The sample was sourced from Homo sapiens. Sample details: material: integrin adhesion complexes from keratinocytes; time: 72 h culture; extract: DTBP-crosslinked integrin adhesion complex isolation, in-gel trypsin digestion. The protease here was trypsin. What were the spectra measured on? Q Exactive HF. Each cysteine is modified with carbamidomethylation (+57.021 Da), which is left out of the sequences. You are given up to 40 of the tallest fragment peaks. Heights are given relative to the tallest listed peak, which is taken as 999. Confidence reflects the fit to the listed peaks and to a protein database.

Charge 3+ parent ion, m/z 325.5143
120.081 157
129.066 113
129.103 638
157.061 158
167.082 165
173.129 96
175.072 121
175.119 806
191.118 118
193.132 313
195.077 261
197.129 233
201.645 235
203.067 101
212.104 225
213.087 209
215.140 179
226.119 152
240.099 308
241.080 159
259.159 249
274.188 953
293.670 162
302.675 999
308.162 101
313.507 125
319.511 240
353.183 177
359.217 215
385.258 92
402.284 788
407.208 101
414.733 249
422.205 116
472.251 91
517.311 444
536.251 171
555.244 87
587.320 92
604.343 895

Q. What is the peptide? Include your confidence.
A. QELSDKVR 99%

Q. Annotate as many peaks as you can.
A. {"y1": 175.119, "y2": 274.188, "y3": 402.284, "y3²⁺": 201.645, "y4": 517.311, "y4²⁺": 259.159, "y5": 604.343, "y5²⁺": 302.675, "y6²⁺": 359.217, "y3-NH3": 385.258, "y3-NH3²⁺": 193.132, "y5-NH3": 587.320, "y5-H2O²⁺": 293.670, "y7-H2O²⁺": 414.733, "b2-H2O": 240.099, "b2-NH3": 241.080, "b3-H2O": 353.183, "b5-H2O": 555.244, "p-H2O³⁺": 319.511, "internal-SD-CO": 175.072, "internal-SD": 203.067}

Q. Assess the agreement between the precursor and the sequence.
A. With a calculated m/z of 325.5137, the error comes to +1.9 ppm.

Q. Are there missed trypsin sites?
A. 1, namely after K6.

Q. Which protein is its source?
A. Laminin subunit alpha-3 (LAMA3, Q16787), residues 2120 to 2127.